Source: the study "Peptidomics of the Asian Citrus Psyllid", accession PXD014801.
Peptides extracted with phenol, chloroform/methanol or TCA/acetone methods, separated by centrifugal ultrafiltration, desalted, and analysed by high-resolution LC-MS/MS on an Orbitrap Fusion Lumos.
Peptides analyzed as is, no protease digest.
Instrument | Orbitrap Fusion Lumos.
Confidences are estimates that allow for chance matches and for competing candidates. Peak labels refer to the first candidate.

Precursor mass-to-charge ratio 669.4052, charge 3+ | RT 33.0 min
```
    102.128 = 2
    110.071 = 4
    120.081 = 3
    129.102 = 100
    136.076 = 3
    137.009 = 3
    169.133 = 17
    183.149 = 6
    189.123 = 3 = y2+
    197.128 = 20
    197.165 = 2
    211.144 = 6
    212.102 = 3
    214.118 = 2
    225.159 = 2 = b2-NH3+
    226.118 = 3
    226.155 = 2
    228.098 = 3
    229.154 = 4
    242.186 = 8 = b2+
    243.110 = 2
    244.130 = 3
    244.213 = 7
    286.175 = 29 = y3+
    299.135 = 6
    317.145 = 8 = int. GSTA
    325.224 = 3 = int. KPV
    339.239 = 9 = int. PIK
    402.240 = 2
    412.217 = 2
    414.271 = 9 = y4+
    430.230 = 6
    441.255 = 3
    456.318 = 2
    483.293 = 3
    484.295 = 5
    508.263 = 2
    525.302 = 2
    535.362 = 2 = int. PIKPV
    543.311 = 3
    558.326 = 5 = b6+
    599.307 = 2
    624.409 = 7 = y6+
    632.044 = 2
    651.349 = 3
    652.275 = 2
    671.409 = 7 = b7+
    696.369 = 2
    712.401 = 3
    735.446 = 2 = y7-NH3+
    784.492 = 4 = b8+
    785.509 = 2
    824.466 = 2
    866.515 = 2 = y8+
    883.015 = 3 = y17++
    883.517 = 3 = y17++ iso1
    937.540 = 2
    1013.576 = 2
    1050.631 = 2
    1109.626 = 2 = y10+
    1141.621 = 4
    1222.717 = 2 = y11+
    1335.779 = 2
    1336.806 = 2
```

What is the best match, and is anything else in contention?
LKGSTAILLDKNQPIKPVA
Reliability: near certain

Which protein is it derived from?
Uncharacterized protein LOC103524647 isoform X1 (LOC103524647, A0A1S3DUM4), residues 30 to 48.